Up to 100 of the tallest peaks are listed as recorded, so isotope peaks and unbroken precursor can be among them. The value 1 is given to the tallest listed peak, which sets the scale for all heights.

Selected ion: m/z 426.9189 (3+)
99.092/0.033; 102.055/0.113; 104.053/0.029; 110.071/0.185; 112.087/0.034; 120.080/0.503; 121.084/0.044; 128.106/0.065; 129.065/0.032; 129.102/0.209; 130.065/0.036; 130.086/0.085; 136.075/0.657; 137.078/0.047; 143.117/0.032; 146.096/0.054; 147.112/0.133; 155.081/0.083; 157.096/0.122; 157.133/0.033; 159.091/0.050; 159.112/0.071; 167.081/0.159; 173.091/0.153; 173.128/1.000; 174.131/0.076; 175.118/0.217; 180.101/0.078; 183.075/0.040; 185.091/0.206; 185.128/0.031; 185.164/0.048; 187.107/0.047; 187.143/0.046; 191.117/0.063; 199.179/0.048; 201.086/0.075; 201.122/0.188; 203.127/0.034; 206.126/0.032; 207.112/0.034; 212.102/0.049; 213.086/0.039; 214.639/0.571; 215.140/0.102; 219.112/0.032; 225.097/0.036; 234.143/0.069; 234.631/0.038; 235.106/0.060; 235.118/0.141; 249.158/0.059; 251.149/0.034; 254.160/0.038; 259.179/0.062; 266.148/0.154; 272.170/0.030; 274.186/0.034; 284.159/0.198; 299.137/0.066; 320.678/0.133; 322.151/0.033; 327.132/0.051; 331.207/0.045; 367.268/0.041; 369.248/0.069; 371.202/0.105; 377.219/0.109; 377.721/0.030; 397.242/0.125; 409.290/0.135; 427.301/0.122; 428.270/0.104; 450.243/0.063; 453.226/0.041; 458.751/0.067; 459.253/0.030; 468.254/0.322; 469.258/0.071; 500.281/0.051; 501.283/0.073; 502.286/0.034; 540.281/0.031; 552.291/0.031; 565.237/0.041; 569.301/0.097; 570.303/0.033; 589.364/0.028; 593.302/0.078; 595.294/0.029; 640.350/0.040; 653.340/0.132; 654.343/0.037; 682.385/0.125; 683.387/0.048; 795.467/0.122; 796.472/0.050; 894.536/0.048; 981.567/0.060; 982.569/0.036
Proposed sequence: SIPSVIITPHSK (prob. 0.99)
Elemental formula: C58H99N15O17
Error: +0.4 ppm
Backbone bonds with an ion: 10 of 11
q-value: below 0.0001
From protein: Trichohyalin-like (LOC115580185, A0A671TIU8)
Position in protein: 2689-2700
Explained peaks:
* 110.071 = immonium H
* 129.102 = y1-H2O
* 130.086 = y1-NH3
* 147.112 = y1
* 173.128 = a2
* 174.131 = a2 M+1
* 201.122 = b2
* 234.143 = y2
* 234.631 = y4 2+
* 266.148 = PSV-H2O internal
* 284.159 = PSV internal
* 322.151 = PHS internal
* 371.202 = y3
* 397.242 = IPSV internal
* 450.243 = y4-H2O
* 468.254 = y4
* 469.258 = y4 M+1
* 569.301 = y5
* 570.303 = y5 M+1
* 682.385 = y6
* 683.387 = y6 M+1
* 795.467 = y7
* 796.472 = y7 M+1
* 894.536 = y8
* 981.567 = y9
* 982.569 = y9 M+1

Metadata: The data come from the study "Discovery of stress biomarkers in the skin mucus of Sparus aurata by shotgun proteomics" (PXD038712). Organism: Sparus aurata. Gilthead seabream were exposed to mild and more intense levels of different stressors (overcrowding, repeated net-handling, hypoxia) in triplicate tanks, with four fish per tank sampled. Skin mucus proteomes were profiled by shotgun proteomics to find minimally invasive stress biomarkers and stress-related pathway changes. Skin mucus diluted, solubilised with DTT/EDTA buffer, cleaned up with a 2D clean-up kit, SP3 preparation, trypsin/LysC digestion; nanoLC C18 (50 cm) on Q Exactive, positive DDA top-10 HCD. Proteolysis was carried out with trypsin. Instrument = Q Exactive.